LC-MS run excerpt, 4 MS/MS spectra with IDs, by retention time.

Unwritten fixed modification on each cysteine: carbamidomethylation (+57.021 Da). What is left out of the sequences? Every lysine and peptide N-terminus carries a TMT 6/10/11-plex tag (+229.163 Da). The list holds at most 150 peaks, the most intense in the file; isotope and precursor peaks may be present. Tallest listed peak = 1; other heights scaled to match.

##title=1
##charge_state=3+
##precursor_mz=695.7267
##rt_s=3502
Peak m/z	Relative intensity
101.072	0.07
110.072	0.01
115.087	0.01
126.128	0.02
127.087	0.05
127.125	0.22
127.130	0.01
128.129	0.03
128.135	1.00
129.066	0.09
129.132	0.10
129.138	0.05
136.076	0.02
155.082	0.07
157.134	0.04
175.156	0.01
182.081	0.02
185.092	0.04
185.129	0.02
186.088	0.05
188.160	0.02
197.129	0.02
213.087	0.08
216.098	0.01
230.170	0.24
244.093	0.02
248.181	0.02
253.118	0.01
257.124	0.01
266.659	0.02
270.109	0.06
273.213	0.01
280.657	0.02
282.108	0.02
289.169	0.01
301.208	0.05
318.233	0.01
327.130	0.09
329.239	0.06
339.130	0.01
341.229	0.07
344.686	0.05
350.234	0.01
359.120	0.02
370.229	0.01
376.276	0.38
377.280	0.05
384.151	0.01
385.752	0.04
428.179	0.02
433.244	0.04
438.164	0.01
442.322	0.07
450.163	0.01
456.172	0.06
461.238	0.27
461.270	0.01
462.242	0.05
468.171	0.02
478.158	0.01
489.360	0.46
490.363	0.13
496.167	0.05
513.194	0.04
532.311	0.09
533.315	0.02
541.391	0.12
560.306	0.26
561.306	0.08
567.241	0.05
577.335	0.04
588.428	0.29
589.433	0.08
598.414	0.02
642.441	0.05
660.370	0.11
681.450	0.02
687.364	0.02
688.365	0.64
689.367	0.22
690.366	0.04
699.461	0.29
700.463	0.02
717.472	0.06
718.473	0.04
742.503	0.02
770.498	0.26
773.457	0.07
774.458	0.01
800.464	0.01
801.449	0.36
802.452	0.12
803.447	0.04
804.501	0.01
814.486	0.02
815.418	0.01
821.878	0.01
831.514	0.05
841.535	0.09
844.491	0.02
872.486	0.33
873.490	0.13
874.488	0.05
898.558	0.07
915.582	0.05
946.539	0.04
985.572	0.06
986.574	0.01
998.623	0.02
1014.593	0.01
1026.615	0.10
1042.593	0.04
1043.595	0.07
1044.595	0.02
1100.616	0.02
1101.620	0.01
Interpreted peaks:
mz,ion
101.072,Q immonium
126.128,tag reporter
127.087,internal GP-CO
127.125,tag reporter
127.130,tag reporter
128.129,tag reporter
128.135,tag reporter
129.132,tag reporter
129.138,tag reporter
155.082,internal GP
157.134,internal LA-CO
185.092,internal PD-CO
185.129,internal LA
213.087,internal PD
216.098,internal NE-CO
230.170,whole tag
244.093,internal NE
270.109,internal GPD
273.213,a1
301.208,b1
327.130,internal PDN
350.234,y4-H2O²⁺
359.120,internal DNE
376.276,y1
377.280,y1 13C
384.151,internal GPDN
433.244,a2
456.172,internal PDNE
461.238,b2
462.242,b2 13C
489.360,y2
490.363,y2 13C
532.311,a3
533.315,a3 13C
560.306,b3
561.306,b3 13C
588.428,y3
589.433,y3 13C
660.370,a4
688.365,b4
689.367,b4 13C
690.366,b4 13C2
699.461,y4-H2O
700.463,y4-H2O 13C
717.472,y4
718.473,y4 13C
773.457,a5
774.458,a5 13C
801.449,b5
802.452,b5 13C
814.486,y5-NH3
831.514,y5
844.491,a6
872.486,b6
873.490,b6 13C
874.488,b6 13C2
946.539,y6
985.572,b7
986.574,b7 13C
1014.593,a8
1042.593,b8
1043.595,y7
1044.595,y7 13C
1100.616,y8
1101.620,y8 13C
Best match: ACVQLALGPDNEVLK
Match confidence: confident, 99%
Next best: none close
Precursor error: -5.9 ppm
Intensity explained: 80%
Source protein: Aspartate aminotransferase, mitochondrial (got2a, Q7SYK7)
Measured neutral mass: 2084.158 Da

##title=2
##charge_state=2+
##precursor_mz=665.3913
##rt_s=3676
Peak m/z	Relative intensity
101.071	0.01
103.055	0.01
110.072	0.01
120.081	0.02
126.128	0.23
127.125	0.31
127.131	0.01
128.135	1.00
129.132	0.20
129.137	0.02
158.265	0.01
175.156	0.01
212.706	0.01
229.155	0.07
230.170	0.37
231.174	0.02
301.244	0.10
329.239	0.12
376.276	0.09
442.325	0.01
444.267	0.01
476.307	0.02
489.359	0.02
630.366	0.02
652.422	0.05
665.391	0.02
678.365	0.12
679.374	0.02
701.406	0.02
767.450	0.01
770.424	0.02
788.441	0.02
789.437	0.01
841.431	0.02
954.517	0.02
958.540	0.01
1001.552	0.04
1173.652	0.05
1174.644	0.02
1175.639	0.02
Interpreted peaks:
mz,ion
120.081,F immonium
126.128,tag reporter
127.125,tag reporter
127.131,tag reporter
128.135,tag reporter
129.132,tag reporter
129.137,tag reporter
230.170,whole tag
231.174,whole tag 13C
301.244,a1
329.239,b1
376.276,y1
476.307,b2
489.359,y2
652.422,y3
665.391,p²⁺
678.365,b4
679.374,b4 13C
767.450,y4
841.431,b5
954.517,b6
1001.552,y6
Best match: VFSDYLK
Match confidence: confident, 99%
Next best: none close
Precursor error: -4.9 ppm
Intensity explained: 89%
Source protein: Fructose-bisphosphate aldolase (aldoaa, Q803Q7)
Measured neutral mass: 1328.768 Da

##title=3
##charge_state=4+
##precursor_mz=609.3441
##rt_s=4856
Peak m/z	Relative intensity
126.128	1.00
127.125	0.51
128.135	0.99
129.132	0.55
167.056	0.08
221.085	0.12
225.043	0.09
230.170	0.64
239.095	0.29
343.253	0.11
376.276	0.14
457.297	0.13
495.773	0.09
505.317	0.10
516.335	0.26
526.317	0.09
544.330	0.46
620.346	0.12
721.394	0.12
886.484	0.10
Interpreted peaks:
mz,ion
126.128,tag reporter
127.125,tag reporter
128.135,tag reporter
129.132,tag reporter
230.170,whole tag
343.253,b1
376.276,y1
457.297,b2
505.317,y2
516.335,a3
526.317,b3-H2O
544.330,b3
620.346,y3
721.394,y4
886.484,b6
Best match: LNSLNDEIDKITDEK
Match confidence: confident, 99%
Next best: none close
Precursor error: -4.0 ppm
Intensity explained: 89%
Source protein: Uncharacterized protein si:ch211-14a17.10 isoform X1 (si:ch211-14a17.10, A0AC58HQF3)
Measured neutral mass: 2433.347 Da

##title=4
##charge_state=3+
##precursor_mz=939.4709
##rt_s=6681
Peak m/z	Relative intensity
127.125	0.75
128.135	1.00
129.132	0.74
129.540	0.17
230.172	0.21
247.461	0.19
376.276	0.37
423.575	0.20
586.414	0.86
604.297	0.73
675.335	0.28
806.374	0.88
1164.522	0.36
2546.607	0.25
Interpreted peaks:
mz,ion
127.125,tag reporter
128.135,tag reporter
129.132,tag reporter
230.172,whole tag
376.276,y1
586.414,y3
604.297,b3
675.335,b4
806.374,b5
1164.522,b8
Best match: MQDAMTQEVSDIFSDTTTPIK
Match confidence: probable, 90%
Next best: none close
Precursor error: -4.1 ppm
Intensity explained: 88%
Source protein: Vinculin (vclb, A0A0S2I7K2)
Measured neutral mass: 2815.391 Da

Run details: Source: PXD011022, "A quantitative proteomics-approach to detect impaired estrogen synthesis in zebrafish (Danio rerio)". The specimen is from Danio rerio. The sample: material: liver; time: 21 days exposure. Digestion of the proteins employed trypsin. Recorded on Q Exactive.